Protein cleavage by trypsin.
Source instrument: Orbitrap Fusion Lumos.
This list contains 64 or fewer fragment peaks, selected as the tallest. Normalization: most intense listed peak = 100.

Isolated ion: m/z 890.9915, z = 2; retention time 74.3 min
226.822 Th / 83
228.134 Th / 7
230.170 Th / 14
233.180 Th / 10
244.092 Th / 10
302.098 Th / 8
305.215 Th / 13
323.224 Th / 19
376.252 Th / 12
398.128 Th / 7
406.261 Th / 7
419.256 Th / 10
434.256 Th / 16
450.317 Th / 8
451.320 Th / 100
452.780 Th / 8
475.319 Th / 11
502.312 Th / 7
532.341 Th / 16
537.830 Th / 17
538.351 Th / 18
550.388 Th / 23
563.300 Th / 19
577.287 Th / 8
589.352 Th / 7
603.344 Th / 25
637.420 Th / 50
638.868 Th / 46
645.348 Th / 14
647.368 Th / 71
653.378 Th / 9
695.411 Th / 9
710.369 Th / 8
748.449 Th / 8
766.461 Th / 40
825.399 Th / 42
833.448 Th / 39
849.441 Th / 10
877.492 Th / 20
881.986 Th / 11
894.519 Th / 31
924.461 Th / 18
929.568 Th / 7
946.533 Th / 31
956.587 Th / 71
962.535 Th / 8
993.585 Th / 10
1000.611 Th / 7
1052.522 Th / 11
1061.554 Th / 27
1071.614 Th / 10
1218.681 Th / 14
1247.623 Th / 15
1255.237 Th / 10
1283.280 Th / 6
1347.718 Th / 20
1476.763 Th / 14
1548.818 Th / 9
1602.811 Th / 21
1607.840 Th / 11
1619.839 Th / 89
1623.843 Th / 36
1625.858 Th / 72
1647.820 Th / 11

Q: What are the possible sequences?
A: [TMTpro]-EEFDVQTQVLLR (confident)

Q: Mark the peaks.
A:
- 956.587: y8
- 825.399: b4
- 1347.718: y11
- 563.300: b2
- 924.461: b5
- 434.256: b1
- 1218.681: y10
- 1476.763: b10-NH3
- 305.215: intact tag
- 881.986: prec-H2O(2+)
- 1052.522: b6
- 1071.614: y9
- 710.369: b3
- 406.261: a1

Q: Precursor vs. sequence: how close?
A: Expected m/z 890.9919; deviation -0.4 ppm.